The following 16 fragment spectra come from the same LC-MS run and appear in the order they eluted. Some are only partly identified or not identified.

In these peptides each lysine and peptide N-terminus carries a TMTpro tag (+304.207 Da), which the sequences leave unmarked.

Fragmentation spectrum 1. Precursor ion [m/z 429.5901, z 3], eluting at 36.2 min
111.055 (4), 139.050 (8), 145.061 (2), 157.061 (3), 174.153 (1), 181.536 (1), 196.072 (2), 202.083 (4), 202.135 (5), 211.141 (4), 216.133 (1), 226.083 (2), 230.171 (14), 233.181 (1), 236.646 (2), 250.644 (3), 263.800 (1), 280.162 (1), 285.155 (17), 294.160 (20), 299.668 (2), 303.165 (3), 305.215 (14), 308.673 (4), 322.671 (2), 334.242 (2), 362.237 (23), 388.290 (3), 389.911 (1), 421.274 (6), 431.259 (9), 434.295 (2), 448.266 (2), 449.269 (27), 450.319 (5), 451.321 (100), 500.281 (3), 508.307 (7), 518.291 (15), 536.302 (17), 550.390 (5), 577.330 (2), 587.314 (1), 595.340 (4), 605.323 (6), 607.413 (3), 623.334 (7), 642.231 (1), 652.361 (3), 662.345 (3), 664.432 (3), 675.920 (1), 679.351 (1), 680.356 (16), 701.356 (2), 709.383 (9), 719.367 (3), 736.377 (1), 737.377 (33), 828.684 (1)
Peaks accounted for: y1 451.321; y2 550.390; y3 607.413; y4 664.432; b1 362.237; b2 449.269; b3 536.302; b4 623.334; b5 680.356; b6 737.377; y1-NH3 434.295; b2-H2O 431.259; b3-H2O 518.291; b4-H2O 605.323; b5-H2O 662.345; b6-H2O 719.367; a1 334.242; a2 421.274; a3 508.307; a4 595.340; a5 652.361; a6 709.383; SG internal 145.061; SGG internal 202.083; whole tag 305.215
Rank 1: GSSSGGVK
How sure: 99%
Mass error: -0.2 ppm; From protein: Keratin, type II cytoskeletal 1 (KRT1, P04264); Order not fixed by the main ion series: none

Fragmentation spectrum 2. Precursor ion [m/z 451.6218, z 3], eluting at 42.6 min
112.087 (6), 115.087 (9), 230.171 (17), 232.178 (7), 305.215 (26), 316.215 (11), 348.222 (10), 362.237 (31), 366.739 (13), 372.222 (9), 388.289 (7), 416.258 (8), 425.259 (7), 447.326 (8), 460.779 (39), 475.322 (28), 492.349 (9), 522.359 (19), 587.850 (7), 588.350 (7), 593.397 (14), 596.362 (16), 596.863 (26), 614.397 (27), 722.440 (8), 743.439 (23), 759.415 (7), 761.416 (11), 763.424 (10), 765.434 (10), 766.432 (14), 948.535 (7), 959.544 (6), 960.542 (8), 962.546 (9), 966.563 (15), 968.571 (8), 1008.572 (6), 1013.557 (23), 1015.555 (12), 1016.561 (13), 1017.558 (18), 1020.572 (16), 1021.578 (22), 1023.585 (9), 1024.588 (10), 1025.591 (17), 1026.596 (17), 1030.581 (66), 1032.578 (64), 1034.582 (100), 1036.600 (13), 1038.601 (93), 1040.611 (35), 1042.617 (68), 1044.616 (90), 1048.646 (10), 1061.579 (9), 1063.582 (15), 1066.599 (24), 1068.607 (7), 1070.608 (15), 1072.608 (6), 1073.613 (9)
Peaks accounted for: y2 522.359; y3 593.397; y4 722.440; b1 362.237; b2 475.322; b3^2 316.215; b5^2 416.258; b3-NH3 614.397; b4-NH3 743.439; b4-NH3^2 372.222; a2 447.326; R-NH3 immonium 112.087; whole tag 305.215
Rank 1: GIREAAK
How sure: 90%
Mass error: +0.2 ppm; From protein: Small ribosomal subunit protein eS12 (Rps12, P63323); Order not fixed by the main ion series: A6-K7

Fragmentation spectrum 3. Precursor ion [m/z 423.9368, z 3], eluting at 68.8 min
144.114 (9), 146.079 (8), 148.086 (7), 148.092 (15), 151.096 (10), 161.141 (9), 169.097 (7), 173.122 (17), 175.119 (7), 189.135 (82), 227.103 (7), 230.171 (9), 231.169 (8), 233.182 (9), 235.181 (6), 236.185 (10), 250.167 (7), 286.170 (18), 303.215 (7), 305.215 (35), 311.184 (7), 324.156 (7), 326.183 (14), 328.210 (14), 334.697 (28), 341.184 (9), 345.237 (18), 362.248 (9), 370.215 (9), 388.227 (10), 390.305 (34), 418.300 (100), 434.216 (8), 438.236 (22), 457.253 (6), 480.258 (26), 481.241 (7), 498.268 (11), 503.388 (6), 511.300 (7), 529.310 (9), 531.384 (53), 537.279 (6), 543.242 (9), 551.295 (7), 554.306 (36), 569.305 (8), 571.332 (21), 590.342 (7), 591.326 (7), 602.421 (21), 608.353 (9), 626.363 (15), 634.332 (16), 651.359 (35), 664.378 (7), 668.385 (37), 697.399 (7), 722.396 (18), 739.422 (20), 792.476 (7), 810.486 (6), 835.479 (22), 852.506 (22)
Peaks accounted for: y1 175.119; y7 739.422; y7^2 370.215; y8 852.506; b1 418.300; b2 531.384; y7-NH3 722.396; y8-NH3 835.479; a1 390.305; a2 503.388; whole tag 305.215
Rank 1: LLHSLGLGR
How sure: 80%
Could also be: something else (20%)

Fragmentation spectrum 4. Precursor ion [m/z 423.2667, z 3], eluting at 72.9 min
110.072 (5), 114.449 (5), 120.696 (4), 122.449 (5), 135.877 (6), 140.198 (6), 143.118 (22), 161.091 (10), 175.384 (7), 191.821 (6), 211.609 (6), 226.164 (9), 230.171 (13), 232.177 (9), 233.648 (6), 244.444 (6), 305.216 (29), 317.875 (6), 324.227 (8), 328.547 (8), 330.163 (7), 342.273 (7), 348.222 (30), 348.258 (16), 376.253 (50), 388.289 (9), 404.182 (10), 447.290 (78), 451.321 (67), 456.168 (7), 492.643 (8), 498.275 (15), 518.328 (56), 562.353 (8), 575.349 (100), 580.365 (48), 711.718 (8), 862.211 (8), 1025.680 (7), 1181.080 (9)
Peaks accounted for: y1 451.321; y1^2 226.164; y2 580.365; b1 376.253; b2 447.290; b3 518.328; b4 575.349; y2-H2O 562.353; a1 348.258; whole tag 305.216
Rank 1: AAAGIEK
How sure: 98%
Mass error: -0.8 ppm; From protein: Large ribosomal subunit protein uL11m (Mrpl11, Q9CQF0); Order not fixed by the main ion series: none

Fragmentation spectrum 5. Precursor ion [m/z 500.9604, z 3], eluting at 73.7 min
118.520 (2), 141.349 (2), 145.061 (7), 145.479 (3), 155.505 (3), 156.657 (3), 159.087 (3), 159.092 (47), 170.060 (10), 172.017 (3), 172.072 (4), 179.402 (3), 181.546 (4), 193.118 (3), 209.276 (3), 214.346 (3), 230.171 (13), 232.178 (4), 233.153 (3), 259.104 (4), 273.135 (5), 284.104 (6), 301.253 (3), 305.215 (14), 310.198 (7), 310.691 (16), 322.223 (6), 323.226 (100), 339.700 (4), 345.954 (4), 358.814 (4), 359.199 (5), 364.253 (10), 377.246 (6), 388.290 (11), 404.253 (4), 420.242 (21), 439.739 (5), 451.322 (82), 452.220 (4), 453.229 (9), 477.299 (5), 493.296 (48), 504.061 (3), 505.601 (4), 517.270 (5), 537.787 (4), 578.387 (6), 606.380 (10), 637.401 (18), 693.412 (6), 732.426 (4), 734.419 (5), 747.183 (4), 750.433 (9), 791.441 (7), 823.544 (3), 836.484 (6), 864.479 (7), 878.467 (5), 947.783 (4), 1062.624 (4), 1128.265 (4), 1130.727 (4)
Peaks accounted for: y1 451.322; y2 637.401; b2 493.296; b3 606.380; b4 693.412; b5 750.433; b6 864.479; y2-NH3^2 310.691; y3-NH3 734.419; y4-NH3 791.441; y5-NH3 878.467; y5-NH3^2 439.739; b5-H2O 732.426; a3 578.387; a6 836.484; SG internal 145.061; GN internal 172.072; SGN internal 259.104; W immonium 159.092; whole tag 305.215
Rank 1: TSISGNWK
How sure: 98%
Mass error: +0.0 ppm; Order not fixed by the main ion series: T1-S2

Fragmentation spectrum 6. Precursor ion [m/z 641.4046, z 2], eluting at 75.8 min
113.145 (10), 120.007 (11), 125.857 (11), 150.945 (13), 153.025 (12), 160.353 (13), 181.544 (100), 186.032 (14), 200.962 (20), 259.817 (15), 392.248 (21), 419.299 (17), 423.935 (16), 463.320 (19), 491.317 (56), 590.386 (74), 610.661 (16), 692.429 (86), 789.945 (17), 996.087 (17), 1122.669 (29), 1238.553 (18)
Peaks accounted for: y4 692.429; b1 392.248; b2 491.317; b3 590.386; a2 463.320
Rank 1: SVVPGSK
How sure: 70%
Could also be: something else (30%)

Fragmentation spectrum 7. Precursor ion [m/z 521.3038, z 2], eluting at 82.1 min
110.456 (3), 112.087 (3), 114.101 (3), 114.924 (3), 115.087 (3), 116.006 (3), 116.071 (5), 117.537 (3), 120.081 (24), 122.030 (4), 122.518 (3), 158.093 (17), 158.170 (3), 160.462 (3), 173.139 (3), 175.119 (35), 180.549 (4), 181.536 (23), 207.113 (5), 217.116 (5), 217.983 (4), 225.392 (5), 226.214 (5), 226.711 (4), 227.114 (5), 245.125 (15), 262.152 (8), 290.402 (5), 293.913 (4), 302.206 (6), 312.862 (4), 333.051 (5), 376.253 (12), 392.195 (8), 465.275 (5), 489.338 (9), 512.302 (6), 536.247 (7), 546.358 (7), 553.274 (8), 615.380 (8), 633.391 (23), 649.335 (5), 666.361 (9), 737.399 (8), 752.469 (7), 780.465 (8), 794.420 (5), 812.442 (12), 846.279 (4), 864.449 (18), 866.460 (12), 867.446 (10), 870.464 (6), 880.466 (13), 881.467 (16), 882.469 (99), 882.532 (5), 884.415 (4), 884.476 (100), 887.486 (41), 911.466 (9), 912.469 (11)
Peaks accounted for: y1 175.119; y2 262.152; y5 553.274; y6 666.361; b1 376.253; b2 489.338; b3 546.358; b4 633.391; b5 780.465; y1-NH3 158.093; y2-NH3 245.125; y3-NH3 392.195; y5-NH3 536.247; y6-NH3 649.335; b4-H2O 615.380; a5 752.469; precursor-H2O^2 512.302; R-NH3 immonium 112.087; F immonium 120.081
Rank 1: ALGSFSR
How sure: 98%
Mass error: -0.9 ppm; From protein: Microtubule-associated protein (Map4, A0A0G2JG35); Order not fixed by the main ion series: none

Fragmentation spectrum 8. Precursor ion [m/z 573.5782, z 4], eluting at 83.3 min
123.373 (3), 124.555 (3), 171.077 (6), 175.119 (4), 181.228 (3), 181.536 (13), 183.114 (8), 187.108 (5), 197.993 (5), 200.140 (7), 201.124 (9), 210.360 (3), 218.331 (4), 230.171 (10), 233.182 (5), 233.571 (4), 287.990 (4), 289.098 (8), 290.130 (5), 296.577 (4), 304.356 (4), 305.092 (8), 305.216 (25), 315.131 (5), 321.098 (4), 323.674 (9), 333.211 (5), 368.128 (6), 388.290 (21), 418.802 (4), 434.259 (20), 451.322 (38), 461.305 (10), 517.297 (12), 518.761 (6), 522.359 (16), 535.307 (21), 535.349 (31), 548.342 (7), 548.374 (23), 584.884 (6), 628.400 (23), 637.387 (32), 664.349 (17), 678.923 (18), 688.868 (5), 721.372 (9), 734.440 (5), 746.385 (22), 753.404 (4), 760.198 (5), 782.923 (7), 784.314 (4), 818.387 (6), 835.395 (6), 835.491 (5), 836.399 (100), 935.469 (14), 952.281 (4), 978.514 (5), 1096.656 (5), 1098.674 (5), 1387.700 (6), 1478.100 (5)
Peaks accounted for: y1 451.322; y2 522.359; y3 637.387; y4^2 535.349; y5^2 584.884; y6^2 628.400; y7^2 678.923; b1 434.259; b2 535.307; b3 664.349; b4 721.372; b5 836.399; b6 935.469; b2-H2O 517.297; b5-H2O 818.387; VT-H2O internal 183.114; SV internal 187.108; VT internal 201.124; KD internal 548.342; SVKD internal 734.440; whole tag 305.216
Rank 1: ETEGDVTSVKDAK
How sure: 99%
Mass error: -0.0 ppm; Order not fixed by the main ion series: none

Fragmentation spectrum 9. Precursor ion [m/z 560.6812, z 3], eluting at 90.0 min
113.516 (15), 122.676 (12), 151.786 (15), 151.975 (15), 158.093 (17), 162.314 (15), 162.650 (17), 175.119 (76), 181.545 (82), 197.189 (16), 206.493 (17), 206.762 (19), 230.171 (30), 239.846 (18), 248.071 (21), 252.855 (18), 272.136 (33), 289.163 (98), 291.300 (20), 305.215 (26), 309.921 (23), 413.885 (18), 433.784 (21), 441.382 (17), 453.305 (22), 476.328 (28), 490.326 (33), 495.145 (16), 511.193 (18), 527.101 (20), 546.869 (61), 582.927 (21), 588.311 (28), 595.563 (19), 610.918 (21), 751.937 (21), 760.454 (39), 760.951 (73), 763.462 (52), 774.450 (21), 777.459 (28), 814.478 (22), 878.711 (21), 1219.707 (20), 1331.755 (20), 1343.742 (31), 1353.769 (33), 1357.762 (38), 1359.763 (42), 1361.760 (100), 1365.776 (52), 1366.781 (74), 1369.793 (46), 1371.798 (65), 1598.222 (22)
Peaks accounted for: y1 175.119; y2 289.163; y5 588.311; y7 814.478; b2^2 433.784; b3^2 490.326; b4^2 546.869; y1-NH3 158.093; y2-NH3 272.136; whole tag 305.215
Rank 1: EKLLVAENR
How sure: 98%
Mass error: -0.6 ppm; Order not fixed by the main ion series: E1-K2, V5-E7

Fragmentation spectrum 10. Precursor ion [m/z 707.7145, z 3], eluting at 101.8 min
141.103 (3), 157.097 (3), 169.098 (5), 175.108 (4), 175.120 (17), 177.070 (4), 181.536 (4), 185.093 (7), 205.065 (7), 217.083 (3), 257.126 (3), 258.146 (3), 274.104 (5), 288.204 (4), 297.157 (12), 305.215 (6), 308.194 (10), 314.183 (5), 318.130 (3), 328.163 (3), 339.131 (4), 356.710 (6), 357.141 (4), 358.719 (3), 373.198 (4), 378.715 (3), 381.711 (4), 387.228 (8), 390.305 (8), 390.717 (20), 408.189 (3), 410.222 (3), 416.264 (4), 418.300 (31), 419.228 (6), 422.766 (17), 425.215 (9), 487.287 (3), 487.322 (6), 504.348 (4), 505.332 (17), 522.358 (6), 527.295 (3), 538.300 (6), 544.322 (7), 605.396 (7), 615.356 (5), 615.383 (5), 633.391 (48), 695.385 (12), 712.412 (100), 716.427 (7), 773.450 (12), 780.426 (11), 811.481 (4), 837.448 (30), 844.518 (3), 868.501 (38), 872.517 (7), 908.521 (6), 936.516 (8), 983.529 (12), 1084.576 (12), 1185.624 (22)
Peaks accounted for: y1 175.120; y2 288.204; y3 416.264; y4 544.322; y5 615.356; y6 712.412; y6^2 356.710; y7 811.481; y8 868.501; y9 983.529; y10 1084.576; y11 1185.624; b1 418.300; b2 505.332; b3 633.391; b4 780.426; b5 837.448; b6 936.516; y4-NH3 527.295; y6-NH3 695.385; b2-H2O 487.322; b3-H2O 615.383; b4-CH4SO 716.427; b5-CH4SO 773.450; b6-CH4SO 872.517; a1 390.305; a3 605.396; a6 908.521; PA-CO internal 141.103; GV internal 157.097; PA internal 169.098; M[+15.9949]G-CO internal 177.070; M[+15.9949]G internal 205.065; TD internal 217.083; QQ internal 257.126; GVT internal 258.146; TDG internal 274.104; PAQ internal 297.157; TTD internal 318.130; AQQ internal 328.163; PAQQ internal 425.215; PAQQL internal 538.300; whole tag 305.215
Rank 1: LSQM[+15.9949]GVTTDGVPAQQLR
How sure: 99%
Mass error: -0.2 ppm; From protein: Ras/Rap GTPase-activating protein SynGAP (Syngap1, F6SEU4); Order not fixed by the main ion series: none

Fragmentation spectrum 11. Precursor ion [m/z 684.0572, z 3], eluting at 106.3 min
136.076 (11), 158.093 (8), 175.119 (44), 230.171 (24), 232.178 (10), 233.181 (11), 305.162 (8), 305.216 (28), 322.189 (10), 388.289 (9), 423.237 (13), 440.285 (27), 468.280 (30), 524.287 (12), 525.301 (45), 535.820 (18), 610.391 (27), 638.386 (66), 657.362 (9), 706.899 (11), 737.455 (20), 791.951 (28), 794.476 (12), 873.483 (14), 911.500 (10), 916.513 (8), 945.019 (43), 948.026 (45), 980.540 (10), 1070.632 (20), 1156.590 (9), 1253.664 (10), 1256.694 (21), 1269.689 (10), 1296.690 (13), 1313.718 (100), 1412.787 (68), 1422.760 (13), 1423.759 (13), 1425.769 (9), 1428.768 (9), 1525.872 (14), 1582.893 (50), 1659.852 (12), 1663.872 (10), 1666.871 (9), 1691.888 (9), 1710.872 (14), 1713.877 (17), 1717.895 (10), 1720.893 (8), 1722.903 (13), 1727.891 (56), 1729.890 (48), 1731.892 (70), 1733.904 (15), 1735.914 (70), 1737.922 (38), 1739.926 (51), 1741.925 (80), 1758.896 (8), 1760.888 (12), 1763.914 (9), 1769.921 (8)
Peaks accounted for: y1 175.119; y2 322.189; y3 423.237; y4 524.287; y7 1070.632; y7^2 535.820; y9 1256.694; y10 1313.718; y10^2 657.362; y11 1412.787; y11^2 706.899; y12 1525.872; y13 1582.893; y13^2 791.951; b1 468.280; b2 525.301; b3 638.386; b4 737.455; b5 794.476; b7 980.540; y1-NH3 158.093; y2-NH3 305.162; y10-NH3 1296.690; a1 440.285; a3 610.391; Y immonium 136.076; whole tag 305.216
Rank 1: YGLVGGEGGKTTFR
How sure: 99%
Mass error: -0.3 ppm; From protein: Tenascin-R (Tnr, Q8BYI9); Order not fixed by the main ion series: G6-E7, G8-K10

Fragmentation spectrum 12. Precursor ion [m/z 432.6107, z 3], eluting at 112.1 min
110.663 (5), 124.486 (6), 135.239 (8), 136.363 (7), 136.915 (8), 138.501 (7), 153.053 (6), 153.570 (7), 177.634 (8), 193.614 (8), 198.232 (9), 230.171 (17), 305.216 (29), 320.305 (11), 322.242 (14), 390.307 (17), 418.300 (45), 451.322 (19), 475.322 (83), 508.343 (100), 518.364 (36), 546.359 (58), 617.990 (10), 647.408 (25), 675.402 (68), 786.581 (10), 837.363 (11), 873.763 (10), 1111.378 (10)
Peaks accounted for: y1 451.322; y2 508.343; b1 418.300; b2 475.322; b3 546.359; b4 675.402; a1 390.307; a3 518.364; a4 647.408; whole tag 305.216
Rank 1: LGAELGK
How sure: 99%
Mass error: -0.2 ppm; From protein: Phosphoribosyl pyrophosphate synthase-associated protein 1 (Prpsap1, Q9D0M1); Order not fixed by the main ion series: none

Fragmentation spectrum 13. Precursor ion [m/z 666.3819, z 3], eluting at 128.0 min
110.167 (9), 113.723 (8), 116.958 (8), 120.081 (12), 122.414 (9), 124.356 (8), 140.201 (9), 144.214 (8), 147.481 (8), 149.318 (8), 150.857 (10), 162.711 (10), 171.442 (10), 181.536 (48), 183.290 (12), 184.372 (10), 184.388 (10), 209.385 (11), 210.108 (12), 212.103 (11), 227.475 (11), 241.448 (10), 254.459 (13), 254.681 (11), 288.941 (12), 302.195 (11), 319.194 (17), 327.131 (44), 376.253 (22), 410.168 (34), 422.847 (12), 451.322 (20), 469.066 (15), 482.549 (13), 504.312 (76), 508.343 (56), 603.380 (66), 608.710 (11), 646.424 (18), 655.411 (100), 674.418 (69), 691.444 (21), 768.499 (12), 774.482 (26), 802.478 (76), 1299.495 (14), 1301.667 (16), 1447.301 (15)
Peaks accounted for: y1 451.322; y2 508.343; y3 655.411; y4 768.499; b1 376.253; b2 504.312; b3 603.380; b4 674.418; b5 802.478; a4 646.424; a5 774.482; PGG internal 212.103; PGGD internal 327.131; F immonium 120.081
Rank 1: AQVAQPGGDTIFGK
How sure: 99%
Mass error: +0.0 ppm; From protein: Adenosine 5'-monophosphoramidase HINT1 (Hint1, P70349); Order not fixed by the main ion series: P6-T10

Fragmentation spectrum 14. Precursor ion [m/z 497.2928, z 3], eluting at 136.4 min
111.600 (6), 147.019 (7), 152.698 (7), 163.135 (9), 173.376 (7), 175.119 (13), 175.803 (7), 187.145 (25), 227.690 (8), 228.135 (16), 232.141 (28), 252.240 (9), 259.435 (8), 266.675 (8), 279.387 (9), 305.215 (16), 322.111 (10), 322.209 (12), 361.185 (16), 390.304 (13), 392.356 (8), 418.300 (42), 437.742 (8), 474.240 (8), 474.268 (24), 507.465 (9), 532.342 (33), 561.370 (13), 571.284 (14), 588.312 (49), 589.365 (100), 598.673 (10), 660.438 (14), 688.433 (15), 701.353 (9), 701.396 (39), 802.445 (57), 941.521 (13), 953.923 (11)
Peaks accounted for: y1 175.119; y2 232.141; y3 361.185; y4 474.268; y5 588.312; y6 701.396; y7 802.445; b1 418.300; b2 532.342; b3 589.365; b4 688.433; y5-NH3 571.284; a1 390.304; a3 561.370; a4 660.438; LN internal 228.135; whole tag 305.215
Rank 1: LNGVTLNLEGR
How sure: 99%
Mass error: -1.3 ppm; From protein: Contactin-associated protein 1 (Cntnap1, O54991); Order not fixed by the main ion series: none

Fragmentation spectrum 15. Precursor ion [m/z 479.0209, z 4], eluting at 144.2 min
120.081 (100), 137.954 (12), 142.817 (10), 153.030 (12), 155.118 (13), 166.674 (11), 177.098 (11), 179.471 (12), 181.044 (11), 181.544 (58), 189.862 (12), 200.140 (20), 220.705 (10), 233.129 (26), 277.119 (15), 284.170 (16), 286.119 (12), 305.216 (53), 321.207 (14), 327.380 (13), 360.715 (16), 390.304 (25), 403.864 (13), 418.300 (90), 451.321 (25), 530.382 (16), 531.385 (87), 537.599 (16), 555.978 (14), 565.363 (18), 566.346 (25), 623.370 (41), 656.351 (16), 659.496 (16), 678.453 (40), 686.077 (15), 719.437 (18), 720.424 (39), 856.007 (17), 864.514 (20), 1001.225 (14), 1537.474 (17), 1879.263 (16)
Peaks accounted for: y1 451.321; y2 566.346; y3 623.370; y4 720.424; y4^2 360.715; b1 418.300; b2 531.385; b3 678.453; b5 864.514; a1 390.304; FE internal 277.119; F immonium 120.081; whole tag 305.216
Rank 1: LLFEGAGSNPGDK
How sure: 99%
Mass error: -0.3 ppm; From protein: V-type proton ATPase subunit d 1 (Atp6v0d1, P51863); Order not fixed by the main ion series: E4-G5, A6-N9

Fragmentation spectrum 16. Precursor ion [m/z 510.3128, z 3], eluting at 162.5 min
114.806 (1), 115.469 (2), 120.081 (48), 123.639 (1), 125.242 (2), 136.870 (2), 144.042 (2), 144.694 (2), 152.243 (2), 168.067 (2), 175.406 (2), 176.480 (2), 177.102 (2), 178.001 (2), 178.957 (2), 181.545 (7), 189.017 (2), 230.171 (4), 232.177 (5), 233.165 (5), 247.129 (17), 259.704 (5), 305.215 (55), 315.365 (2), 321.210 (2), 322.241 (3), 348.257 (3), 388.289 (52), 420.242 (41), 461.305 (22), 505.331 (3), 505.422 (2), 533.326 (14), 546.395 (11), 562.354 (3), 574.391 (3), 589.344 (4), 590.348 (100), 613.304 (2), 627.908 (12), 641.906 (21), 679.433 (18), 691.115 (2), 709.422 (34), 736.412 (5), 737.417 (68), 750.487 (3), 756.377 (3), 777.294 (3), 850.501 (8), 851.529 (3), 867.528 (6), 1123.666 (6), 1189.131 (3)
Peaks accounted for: y2 247.129; y3 679.433; b1 420.242; b2 533.326; b3 590.348; b4 737.417; b5 850.501; b6^2 641.906; a2 505.331; a3 562.354; a4 709.422; IK internal 546.395; GFIK internal 750.487; F immonium 120.081; whole tag 305.215
Rank 1: DIGFIKLD
How sure: 99%
Mass error: +0.5 ppm; From protein: Small ribosomal subunit protein uS14 (Rps29, P62274); Order not fixed by the main ion series: L7-D8

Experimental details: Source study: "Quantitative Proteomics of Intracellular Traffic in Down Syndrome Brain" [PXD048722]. The sample was sourced from Mus musculus. The study asks whether chronic fluoxetine treatment in young adulthood changes the synaptic proteome of the cerebral cortex in the Ts65Dn Down syndrome mouse model compared with euploid littermates. Male trisomic and euploid mice received fluoxetine or water from 28 to 88 days of age (4 per group), and synaptic fractions were compared by multiplexed quantitative proteomics. Experimental condition: strain: Ts65Dn x B6C3F1 offspring; material: cerebral cortex synaptic fraction; extract: Triton-insoluble synaptic fraction. Protein digestion was performed with trypsin. The peptides were measured on Orbitrap Fusion.